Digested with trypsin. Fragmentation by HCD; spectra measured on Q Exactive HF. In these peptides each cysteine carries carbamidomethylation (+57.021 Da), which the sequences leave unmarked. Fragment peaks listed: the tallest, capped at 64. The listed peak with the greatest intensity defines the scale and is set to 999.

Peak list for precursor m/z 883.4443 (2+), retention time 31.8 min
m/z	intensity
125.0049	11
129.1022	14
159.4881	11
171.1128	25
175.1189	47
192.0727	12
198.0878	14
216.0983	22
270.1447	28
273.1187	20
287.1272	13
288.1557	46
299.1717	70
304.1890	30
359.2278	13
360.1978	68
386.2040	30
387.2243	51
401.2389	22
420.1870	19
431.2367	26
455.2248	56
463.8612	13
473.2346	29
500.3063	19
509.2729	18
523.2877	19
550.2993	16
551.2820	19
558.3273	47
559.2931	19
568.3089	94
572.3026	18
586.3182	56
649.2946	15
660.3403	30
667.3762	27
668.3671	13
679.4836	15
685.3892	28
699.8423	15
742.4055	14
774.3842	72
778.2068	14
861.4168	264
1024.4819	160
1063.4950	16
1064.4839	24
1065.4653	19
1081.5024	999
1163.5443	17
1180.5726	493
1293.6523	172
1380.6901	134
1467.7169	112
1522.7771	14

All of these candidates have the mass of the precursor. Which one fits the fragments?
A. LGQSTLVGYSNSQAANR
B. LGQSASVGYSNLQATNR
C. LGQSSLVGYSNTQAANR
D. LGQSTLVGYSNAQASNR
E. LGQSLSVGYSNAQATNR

Best fit: C
Per candidate, the matched b and y ions number 9 for A, 7 for B, 20 for C, 6 for D and 15 for E.

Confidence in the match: 99%
Annotated peaks: 175.1189 y(1) +R, 360.1978 y(3) +AN, 431.2367 y(4) +A, 559.2931 y(5) +Q, 660.3403 y(6) +T, 774.3842 y(7) +N, 861.4168 y(8) +S, 1024.4819 y(9) +Y, 1081.5024 y(10) +G, 1180.5726 y(11) +V, 1293.6523 y(12) +L, 1380.6901 y(13) +S, 1467.7169 y(14) +S, 171.1128 b(2) +LG, 299.1717 b(3) +Q, 386.2040 b(4) +S, 473.2346 b(5) +S, 586.3182 b(6) +L, 685.3892 b(7) +V, 742.4055 b(8) +G, 1063.4950 y(10)-H2O, 1064.4839 y(10)-NH3, 1163.5443 y(11)-NH3, 455.2248 b(5)-H2O, 568.3089 b(6)-H2O, 667.3762 b(7)-H2O, 668.3671 b(7)-NH3, 558.3273 a(6), 198.0878 internal-QS-H2O, 216.0983 internal-QS, 270.1447 internal-SSL-H2O, 273.1187 internal-GQS, 288.1557 internal-SSL, 387.2243 internal-SSLV